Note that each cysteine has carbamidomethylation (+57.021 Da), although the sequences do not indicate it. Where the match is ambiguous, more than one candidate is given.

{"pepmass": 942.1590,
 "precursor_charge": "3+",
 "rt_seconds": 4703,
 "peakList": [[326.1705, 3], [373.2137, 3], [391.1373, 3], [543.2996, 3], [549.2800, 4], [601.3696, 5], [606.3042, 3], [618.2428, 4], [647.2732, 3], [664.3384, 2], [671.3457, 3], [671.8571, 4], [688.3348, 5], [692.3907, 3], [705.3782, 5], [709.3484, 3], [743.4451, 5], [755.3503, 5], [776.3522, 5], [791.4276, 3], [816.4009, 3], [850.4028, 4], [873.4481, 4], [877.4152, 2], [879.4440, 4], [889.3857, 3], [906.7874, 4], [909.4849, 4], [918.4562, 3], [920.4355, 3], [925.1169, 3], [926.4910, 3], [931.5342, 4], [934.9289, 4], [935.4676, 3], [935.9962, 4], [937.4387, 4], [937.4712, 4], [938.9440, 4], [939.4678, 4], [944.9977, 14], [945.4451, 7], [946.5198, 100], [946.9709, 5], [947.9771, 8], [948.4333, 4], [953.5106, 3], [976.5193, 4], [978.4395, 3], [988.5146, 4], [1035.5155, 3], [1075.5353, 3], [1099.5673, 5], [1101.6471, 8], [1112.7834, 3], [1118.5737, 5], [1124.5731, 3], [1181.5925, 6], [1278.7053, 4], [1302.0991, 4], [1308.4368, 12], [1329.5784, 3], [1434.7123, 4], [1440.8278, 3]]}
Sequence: SVLYTDSAVAGEAAGISMGLLLVGTATEK
Confidence: 0.90
Theoretical neutral mass: 2823.4576 Da | Precursor mass error: -0.9 ppm | Explained intensity: 16% | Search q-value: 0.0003 | Neutral mass: 2823.455 Da | Order taken from the database: S1-Y4, T5-V9, G11-M18, G19-L20, T25-K29
Peaks accounted for:
549.2800	y5
606.3042	y6
688.3348	y7-NH3
705.3782	y7
909.4849	y19^2+
918.4562	b9-H2O
931.5342	y9
935.9962	y20-H2O^2+
944.9977	y20^2+
1101.6471	y11
1181.5925	y25^2+

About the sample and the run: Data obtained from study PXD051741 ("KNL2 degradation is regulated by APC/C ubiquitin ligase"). The material is from Arabidopsis thaliana. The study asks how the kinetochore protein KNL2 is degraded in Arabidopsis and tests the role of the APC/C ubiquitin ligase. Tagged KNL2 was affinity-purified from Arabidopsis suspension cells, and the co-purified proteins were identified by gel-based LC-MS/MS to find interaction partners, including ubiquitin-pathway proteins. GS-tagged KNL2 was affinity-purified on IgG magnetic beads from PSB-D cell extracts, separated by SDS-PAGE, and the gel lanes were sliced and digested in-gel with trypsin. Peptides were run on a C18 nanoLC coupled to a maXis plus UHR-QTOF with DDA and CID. Recorded for this sample: extract: IgG bead affinity purification, in-gel tryptic digest. Digestion of the proteins employed trypsin. Acquisition instrument: maXis.